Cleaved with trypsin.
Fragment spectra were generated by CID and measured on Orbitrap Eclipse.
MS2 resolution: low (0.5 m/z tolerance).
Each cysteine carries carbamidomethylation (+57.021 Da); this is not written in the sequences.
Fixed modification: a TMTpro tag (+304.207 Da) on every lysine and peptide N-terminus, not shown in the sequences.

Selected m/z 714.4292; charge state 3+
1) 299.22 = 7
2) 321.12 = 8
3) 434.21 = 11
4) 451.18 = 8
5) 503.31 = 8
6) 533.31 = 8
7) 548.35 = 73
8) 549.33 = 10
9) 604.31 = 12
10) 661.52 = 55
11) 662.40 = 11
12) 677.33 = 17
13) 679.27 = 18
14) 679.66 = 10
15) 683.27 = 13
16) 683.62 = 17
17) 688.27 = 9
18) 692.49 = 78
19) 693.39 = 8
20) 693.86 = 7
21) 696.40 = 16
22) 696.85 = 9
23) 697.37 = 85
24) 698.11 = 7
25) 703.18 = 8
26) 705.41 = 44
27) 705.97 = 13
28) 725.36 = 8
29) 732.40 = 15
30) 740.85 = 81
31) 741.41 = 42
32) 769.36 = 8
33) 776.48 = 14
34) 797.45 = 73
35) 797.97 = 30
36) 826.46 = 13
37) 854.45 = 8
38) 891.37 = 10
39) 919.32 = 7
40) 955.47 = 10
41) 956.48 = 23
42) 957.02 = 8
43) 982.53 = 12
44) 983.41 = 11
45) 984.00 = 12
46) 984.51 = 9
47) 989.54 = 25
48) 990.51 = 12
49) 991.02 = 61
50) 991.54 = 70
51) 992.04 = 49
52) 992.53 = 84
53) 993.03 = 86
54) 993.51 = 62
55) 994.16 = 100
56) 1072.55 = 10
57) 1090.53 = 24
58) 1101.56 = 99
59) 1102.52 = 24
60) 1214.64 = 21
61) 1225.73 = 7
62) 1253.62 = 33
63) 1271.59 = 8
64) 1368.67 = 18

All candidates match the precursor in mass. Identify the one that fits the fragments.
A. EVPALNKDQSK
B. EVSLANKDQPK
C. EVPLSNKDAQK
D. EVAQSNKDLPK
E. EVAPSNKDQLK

D
Matched b and y ion counts: 4 for A, 7 for B, 4 for C, 14 for D and 9 for E.

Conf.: high, 99%
Interpreted peaks: 740.85 (b8^2); 548.35 (y2); 797.45 (b9^2); 661.52 (y3); 705.41 (y7^2); 683.62 (b7^2); 696.40 (y7-18^2); 732.40 (b4); 776.48 (y4); 604.31 (b3); 662.40 (y3 13C); 434.21 (b1); 549.33 (y2 13C); 451.18 (y1); 854.45 (y10^2); 533.31 (b2); 769.36 (y8^2)